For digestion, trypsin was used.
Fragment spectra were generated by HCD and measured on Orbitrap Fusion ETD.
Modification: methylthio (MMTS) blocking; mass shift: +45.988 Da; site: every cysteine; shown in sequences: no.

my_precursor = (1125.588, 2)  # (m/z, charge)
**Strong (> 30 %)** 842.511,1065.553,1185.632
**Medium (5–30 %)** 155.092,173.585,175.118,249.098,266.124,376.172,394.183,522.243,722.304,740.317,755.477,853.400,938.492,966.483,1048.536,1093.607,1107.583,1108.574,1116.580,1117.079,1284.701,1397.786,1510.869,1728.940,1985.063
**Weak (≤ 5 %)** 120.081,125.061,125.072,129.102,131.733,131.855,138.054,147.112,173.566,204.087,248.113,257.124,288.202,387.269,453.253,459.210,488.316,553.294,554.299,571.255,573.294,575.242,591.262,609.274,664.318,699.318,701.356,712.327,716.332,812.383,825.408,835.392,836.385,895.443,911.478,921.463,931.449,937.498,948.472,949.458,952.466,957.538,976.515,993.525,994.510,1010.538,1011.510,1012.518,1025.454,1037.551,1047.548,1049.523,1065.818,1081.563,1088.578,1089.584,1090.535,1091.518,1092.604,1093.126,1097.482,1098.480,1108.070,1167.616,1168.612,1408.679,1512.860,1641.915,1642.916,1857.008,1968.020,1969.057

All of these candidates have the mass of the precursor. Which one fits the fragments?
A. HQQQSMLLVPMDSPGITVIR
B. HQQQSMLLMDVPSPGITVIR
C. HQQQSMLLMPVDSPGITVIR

A, HQQQSMLLVPMDSPGITVIR.

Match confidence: 99%
Labelled peaks: 175.118 y(1); 248.113 b(2)-H2O; 249.098 b(2)-NH3; 257.124 QQ internal; 266.124 b(2); 288.202 y(2); 376.172 b(3)-H2O; 387.269 y(3); 394.183 b(3); 488.316 y(4); 522.243 b(4); 573.294 b(10)-NH3++; 591.262 b(5)-H2O; 609.274 b(5); 722.304 b(6)-H2O; 740.317 b(6); 755.477 y(7); 825.408 a(7); 835.392 b(7)-H2O; 842.511 y(8); 853.400 b(7); 938.492 a(8); 948.472 b(8)-H2O; 949.458 b(8)-NH3; 957.538 y(9); 966.483 b(8); 1037.551 a(9); 1047.548 b(9)-H2O; 1048.536 b(9)-NH3; 1065.553 b(9); 1088.578 y(10); 1089.584 y(10) isotope; 1116.580 precursor-H2O++; 1117.079 precursor-NH3++; 1167.616 y(11)-H2O; 1168.612 y(11)-NH3; 1185.632 y(11); 1284.701 y(12); 1397.786 y(13); 1408.679 b(12); 1510.869 y(14); 1641.915 y(15); 1642.916 y(15) isotope; 1728.940 y(16); 1857.008 y(17); 1968.020 y(18)-NH3; 1985.063 y(18)